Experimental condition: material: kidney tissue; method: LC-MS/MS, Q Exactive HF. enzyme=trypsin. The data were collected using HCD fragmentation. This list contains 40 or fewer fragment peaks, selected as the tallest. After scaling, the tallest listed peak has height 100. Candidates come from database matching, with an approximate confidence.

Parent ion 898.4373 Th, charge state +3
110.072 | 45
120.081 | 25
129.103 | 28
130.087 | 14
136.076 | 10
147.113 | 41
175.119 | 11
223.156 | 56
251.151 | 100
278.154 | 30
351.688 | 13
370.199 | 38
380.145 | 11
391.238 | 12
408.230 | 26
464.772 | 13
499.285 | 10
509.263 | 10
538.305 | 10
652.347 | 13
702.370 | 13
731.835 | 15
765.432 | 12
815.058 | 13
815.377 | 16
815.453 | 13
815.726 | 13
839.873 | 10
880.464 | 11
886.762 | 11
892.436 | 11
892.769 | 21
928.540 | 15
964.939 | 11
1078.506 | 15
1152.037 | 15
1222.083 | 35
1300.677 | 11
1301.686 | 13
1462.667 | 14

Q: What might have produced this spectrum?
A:
1. HLHSLNLLSSEGGSDEHDINFLMK, 99%

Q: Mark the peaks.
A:
ion	m/z
y1	147.113
y2	278.154
y3	391.238
y4	538.305
y5	652.347
y6	765.432
y7	880.464
y8 2+	509.263
y13	1462.667
y13 2+	731.835
y15 2+	839.873
y22 2+	1222.083
y22 3+	815.058
b2	251.151
b6	702.370
b6 2+	351.688
b7	815.453
b7 2+	408.230
b8	928.540
b8 2+	464.772
b18 2+	964.939
b20 2+	1078.506
b21 2+	1152.037
y1-H2O	129.103
y1-NH3	130.087
b3-H2O	370.199
b9-H2O 2+	499.285
a2	223.156
prec-H2O 3+	892.436
prec-NH3 3+	892.769
imm. H	110.072
imm. F	120.081